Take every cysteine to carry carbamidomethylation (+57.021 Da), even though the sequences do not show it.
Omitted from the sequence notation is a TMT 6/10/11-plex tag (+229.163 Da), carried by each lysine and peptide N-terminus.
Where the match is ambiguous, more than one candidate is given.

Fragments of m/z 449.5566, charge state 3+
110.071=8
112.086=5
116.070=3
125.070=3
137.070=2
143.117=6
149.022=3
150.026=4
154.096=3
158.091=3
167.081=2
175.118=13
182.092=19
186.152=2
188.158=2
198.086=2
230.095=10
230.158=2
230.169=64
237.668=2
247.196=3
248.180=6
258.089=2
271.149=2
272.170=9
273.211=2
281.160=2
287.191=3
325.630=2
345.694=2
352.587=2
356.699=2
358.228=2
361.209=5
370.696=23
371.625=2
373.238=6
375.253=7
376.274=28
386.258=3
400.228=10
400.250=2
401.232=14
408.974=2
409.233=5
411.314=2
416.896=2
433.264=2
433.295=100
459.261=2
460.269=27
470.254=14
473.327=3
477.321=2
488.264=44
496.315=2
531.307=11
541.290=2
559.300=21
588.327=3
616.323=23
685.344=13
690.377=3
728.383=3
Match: GGGSAGS(+79.97)MGK
Probability: 0.99
PTMs: phosphorylation on S7; Formula: C46[13C]8H94N13[15N]2O20PS; Monoisotopic mass: 1345.6467 Da; Precursor mass error: +0.9 ppm; Taxon: Chlamydomonas reinhardtii; Measured neutral mass: 1345.648 Da; Order taken from the database: S7-M8
Assigned peaks:
m/z 230.169: intact tag
m/z 287.191: b1
m/z 345.694: y5-H3PO4 2+
m/z 373.238: a3
m/z 376.274: y1
m/z 401.232: b3
m/z 416.896: precursor-H3PO4 3+
m/z 433.295: y2
m/z 460.269: a4
m/z 470.254: b4-H2O
m/z 488.264: b4
m/z 531.307: a5
m/z 541.290: b5-H2O
m/z 559.300: b5
m/z 588.327: a6
m/z 616.323: b6
m/z 685.344: b7-H3PO4
m/z 690.377: y5-H3PO4

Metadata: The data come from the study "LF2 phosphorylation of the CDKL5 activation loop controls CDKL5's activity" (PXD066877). In terms of species, the sample is from Chlamydomonas reinhardtii. Conditions of this sample: method: TMT 6-plex, Q Exactive Plus. enzyme=trypsin. The method of fragmentation was HCD.